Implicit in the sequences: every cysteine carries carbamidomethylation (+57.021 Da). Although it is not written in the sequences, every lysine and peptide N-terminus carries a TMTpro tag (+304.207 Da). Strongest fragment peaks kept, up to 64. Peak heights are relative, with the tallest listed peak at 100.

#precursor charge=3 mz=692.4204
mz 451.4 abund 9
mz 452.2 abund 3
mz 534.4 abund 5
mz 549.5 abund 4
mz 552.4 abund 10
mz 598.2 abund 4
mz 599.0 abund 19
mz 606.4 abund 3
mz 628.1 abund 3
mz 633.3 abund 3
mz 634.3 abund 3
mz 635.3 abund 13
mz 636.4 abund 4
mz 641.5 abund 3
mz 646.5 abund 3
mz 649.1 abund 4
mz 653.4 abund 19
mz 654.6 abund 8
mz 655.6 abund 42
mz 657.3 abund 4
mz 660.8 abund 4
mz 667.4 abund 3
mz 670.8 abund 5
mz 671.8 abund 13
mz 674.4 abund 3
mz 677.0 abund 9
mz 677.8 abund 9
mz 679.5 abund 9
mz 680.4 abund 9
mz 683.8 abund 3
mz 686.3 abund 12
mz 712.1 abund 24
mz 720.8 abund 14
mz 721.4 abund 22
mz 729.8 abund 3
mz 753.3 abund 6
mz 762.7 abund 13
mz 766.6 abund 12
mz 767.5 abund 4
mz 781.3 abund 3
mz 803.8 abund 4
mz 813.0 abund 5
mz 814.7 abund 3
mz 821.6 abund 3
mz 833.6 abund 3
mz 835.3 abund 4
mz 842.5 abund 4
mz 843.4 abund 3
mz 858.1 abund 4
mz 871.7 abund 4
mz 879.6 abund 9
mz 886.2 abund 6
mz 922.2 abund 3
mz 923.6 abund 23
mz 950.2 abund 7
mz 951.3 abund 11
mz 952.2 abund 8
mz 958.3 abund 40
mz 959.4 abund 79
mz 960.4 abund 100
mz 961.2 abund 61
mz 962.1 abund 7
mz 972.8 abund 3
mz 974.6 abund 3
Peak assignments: 655.6 -> b7^2+; 712.1 -> b8^2+ or y7-H2O^2+; 721.4 -> y7^2+; 599.0 -> b6^2+; 653.4 -> y3; 635.3 -> b4; 762.7 -> b9^2+; 766.6 -> y4; 552.4 -> y2; 879.6 -> y5; 451.4 -> y1; 813.0 -> b10^2+; 636.4 -> b4 isotope; 767.5 -> y4 isotope; 452.2 -> y1 isotope
Ranked matches:
* SGADKEILTTK [0.99]
Formula: C73[13C]21H162N16[15N]6O28
Calculated monoisotopic mass: 2074.2456 Da
Mass error: -3.0 ppm
Matched intensity: 28%
Cleavages seen: 6 of 10
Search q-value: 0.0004
Protein: Ankyrin repeat domain-containing protein 40 (ANKRD40, Q6AI12)
Order not shown by the fragments: S1-D4, K5-E6

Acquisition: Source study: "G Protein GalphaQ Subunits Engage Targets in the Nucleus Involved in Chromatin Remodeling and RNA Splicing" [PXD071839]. The sample originates from Homo sapiens. Sample details: strain: HEK293A; material: cells; extract: streptavidin pulldown of biotinylated proteins; multiplexed conditions: Galphaq(Q209L)-TurboID, Galphaq(wild type)-TurboID, TurboID-CaaX control. The peptides result from digestion with trypsin. Measured on Orbitrap Fusion (CID). Fragment tolerance: 0.5 m/z.